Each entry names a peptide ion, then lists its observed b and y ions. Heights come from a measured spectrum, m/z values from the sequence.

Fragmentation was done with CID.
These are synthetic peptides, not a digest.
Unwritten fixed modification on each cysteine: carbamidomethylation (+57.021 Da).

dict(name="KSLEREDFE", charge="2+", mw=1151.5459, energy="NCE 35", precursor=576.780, msms=[(216.1343, 2, "b2"), (295.1288, 24, "y2"), (307.6847, 1, "b5^2"), (329.2183, 1, "b3"), (348.1534, 1, "y5^2"), (372.2060, 2, "b6^2"), (410.1558, 1, "y3"), (412.6747, 2, "y6^2"), (429.7194, 43, "b7^2"), (458.2609, 3, "b4"), (469.2167, 1, "y7^2"), (503.2536, 46, "b8^2"), (512.7327, 5, "y8^2"), (539.1984, 1, "y4"), (614.3621, 3, "b5"), (695.2995, 14, "y5"), (743.4046, 5, "b6"), (824.3421, 14, "y6"), (858.4316, 43, "b7"), (937.4261, 31, "y7"), (1005.5000, 6, "b8"), (1024.4581, 100, "y8")])

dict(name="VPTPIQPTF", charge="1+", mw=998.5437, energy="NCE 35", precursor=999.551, msms=[(298.1761, 1, "b3"), (364.1867, 10, "y3"), (395.2289, 2, "b4"), (492.2453, 16, "y4"), (508.3130, 8, "b5"), (605.3293, 1, "y5"), (636.3715, 100, "b6"), (702.3821, 92, "y6"), (733.4243, 3, "b7"), (803.4298, 18, "y7"), (834.4720, 21, "b8"), (900.4825, 15, "y8")])

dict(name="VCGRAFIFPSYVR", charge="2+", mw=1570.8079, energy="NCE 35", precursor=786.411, msms=[(260.1064, 3, "b2"), (274.1874, 2, "y2"), (317.1278, 1, "b3"), (346.1709, 1, "b6^2"), (437.2507, 1, "y3"), (441.2476, 1, "y7^2"), (473.2289, 6, "b4"), (476.2471, 1, "b8^2"), (524.2827, 2, "y4"), (524.7735, 1, "b9^2"), (544.2661, 3, "b5"), (550.3004, 1, "y9^2"), (568.2895, 2, "b10^2"), (621.3355, 31, "y5"), (628.3510, 3, "y10^2"), (656.8617, 15, "y11^2"), (691.3344, 8, "b6"), (699.3553, 1, "b12^2"), (736.8770, 1, "y12^2"), (768.4039, 100, "y6"), (804.4185, 10, "b7"), (881.4880, 10, "y7"), (951.4869, 31, "b8"), (1028.5564, 13, "y8"), (1048.5397, 2, "b9"), (1099.5935, 26, "y9"), (1135.5717, 3, "b10"), (1298.6350, 5, "b11"), (1312.7161, 1, "y11"), (1397.7035, 20, "b12")])

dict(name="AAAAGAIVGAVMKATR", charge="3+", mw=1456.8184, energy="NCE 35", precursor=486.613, msms=[(143.0815, 4, "b2"), (174.1055, 1, "y3^2"), (175.1190, 4, "y1"), (214.1186, 10, "b3"), (238.1530, 1, "y4^2"), (276.1666, 1, "y2"), (285.1557, 10, "b4"), (303.6732, 1, "y5^2"), (342.1772, 4, "b5"), (347.2037, 2, "y3"), (353.2074, 2, "y6^2"), (388.7260, 3, "y7^2"), (413.2143, 8, "b6"), (417.2367, 15, "y8^2"), (466.7709, 41, "y9^2"), (475.2987, 6, "y4"), (523.3130, 23, "y10^2"), (526.2984, 5, "b7"), (556.3182, 1, "b13^2"), (558.8315, 11, "y11^2"), (587.3423, 72, "y12^2"), (606.3392, 2, "y5"), (622.8608, 38, "y13^2"), (625.3668, 5, "b8"), (642.3607, 1, "b15^2"), (658.3794, 100, "y14^2"), (682.3882, 1, "b9"), (693.8979, 7, "y15^2"), (705.4076, 1, "y6"), (753.4254, 1, "b10"), (776.4447, 1, "y7"), (833.4662, 1, "y8"), (852.4938, 1, "b11"), (932.5346, 1, "y9"), (983.5342, 1, "b12")])

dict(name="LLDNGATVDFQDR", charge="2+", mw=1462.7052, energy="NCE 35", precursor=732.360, msms=[(227.1754, 4, "b2"), (290.1459, 5, "y2"), (342.2024, 7, "b3"), (390.1878, 1, "y6^2"), (418.2045, 11, "y3"), (456.2453, 6, "b4"), (476.2302, 1, "y8^2"), (513.2667, 4, "b5"), (561.7623, 1, "y10^2"), (565.2729, 31, "y4"), (584.3038, 10, "b6"), (619.2758, 7, "y11^2"), (675.8179, 8, "y12^2"), (680.2998, 100, "y5"), (685.3515, 7, "b7"), (779.3682, 50, "y6"), (784.4199, 13, "b8"), (880.4159, 96, "y7"), (899.4469, 12, "b9"), (951.4531, 24, "y8"), (1008.4745, 27, "y9"), (1046.5153, 3, "b10"), (1122.5175, 16, "y10"), (1174.5739, 2, "b11"), (1237.5443, 28, "y11"), (1289.6008, 3, "b12"), (1350.6284, 1, "y12")])